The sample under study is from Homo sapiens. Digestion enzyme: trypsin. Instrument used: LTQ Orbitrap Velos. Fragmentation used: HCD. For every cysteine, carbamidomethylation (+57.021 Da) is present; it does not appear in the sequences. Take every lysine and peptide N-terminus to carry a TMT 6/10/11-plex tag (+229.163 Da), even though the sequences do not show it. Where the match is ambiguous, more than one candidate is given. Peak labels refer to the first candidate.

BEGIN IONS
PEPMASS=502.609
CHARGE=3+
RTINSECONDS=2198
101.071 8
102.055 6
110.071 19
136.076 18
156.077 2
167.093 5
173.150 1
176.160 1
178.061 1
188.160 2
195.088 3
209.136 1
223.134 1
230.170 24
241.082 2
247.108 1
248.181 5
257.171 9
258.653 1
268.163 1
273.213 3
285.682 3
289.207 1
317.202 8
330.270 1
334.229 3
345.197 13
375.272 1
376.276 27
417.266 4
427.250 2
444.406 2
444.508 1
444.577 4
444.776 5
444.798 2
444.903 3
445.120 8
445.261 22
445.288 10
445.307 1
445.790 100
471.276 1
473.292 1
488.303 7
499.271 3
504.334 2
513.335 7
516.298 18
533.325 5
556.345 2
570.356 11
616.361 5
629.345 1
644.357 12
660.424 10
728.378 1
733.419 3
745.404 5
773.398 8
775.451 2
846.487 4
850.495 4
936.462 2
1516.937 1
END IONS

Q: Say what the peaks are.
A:
- immonium Q, 101.071
- immonium E, 102.055
- immonium H, 110.071
- immonium Y, 136.076
- int GH-CO, 167.093
- int GH, 195.088
- cleaved tag, 230.170
- y2(2+), 257.171
- y3(2+), 285.682
- a1, 289.207
- b1, 317.202
- y1, 376.276
- a2, 417.266
- b2-H2O, 427.250
- b2, 445.261
- a3, 488.303
- b3-NH3, 499.271
- y2, 513.335
- b3, 516.298
- y3, 570.356
- a4, 616.361
- b4, 644.357
- y4, 733.419
- a5, 745.404
- b5, 773.398
- b6, 936.462

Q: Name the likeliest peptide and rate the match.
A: SQAQEYGHK
How sure: very high

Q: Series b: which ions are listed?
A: b1, b2, b3, b4, b5 and b6.

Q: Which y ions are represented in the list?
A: y1, y2, y3 and y4.